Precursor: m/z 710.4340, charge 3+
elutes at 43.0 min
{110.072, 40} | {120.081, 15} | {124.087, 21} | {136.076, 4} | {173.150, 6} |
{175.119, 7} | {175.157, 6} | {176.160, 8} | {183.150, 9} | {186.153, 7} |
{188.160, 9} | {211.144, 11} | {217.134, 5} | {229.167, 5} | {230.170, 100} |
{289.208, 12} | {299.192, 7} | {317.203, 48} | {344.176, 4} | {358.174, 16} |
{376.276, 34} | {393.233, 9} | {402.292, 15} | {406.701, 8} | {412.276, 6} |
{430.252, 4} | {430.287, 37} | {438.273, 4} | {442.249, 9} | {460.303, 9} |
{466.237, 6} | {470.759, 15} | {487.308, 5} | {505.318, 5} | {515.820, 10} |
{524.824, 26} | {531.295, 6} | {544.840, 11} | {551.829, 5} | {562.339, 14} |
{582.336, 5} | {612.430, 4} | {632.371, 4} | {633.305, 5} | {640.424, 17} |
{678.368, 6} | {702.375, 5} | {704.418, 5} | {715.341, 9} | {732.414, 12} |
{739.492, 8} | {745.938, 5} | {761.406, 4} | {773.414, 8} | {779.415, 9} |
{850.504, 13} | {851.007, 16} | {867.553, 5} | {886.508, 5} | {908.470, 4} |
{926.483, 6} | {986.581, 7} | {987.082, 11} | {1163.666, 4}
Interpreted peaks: 376.276 (y(1)), 505.318 (y(2)), 562.339 (y(3)), 460.303 (y(4)(2+)), 524.824 (y(5)(2+)), 1163.666 (y(6)), 582.336 (y(6)(2+)), 850.504 (y(11)(2+)), 317.203 (b(1)), 430.287 (b(2)), 640.424 (b(4)), 739.492 (b(5)), 867.553 (b(6)), 487.308 (y(2)-H2O), 515.820 (y(5)-H2O(2+)), 412.276 (b(2)-H2O), 289.208 (a(1)), 402.292 (a(2)), 612.430 (a(4)), 438.273 (PLVQ internal), 230.170 (cleaved tag), 851.007 (y(11)(2+) iso1)
Sequence: (+229.16)-SLPLVQVDEK(+229.16)GEK(+229.16)
Reliability: near certain
Formula: C87[13C]12H168N19[15N]3O28 | Share of listed intensity explained: 53% | Backbone bonds with an ion: 11 of 12 | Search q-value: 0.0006 | Protein: La-related protein 4B (Larp4b, Q6A0A2) | Residues: 218-230 | Taxon: Mus musculus | Order not shown by the fragments: P3-L4

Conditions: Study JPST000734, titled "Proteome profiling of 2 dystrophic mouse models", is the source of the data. Sample source (organism): Mus musculus. The sample: strain: C57BL/6 background; material: tibialis anterior muscle; health: mixed: healthy and Duchenne muscular dystrophy models; time: 16 weeks of age; multiplexed genotypes: wild type, mdx, mdx52 (3 mice each); fraction: IEF fraction 72. Enzyme: trypsin. Run on Q Exactive, fragmented with HCD.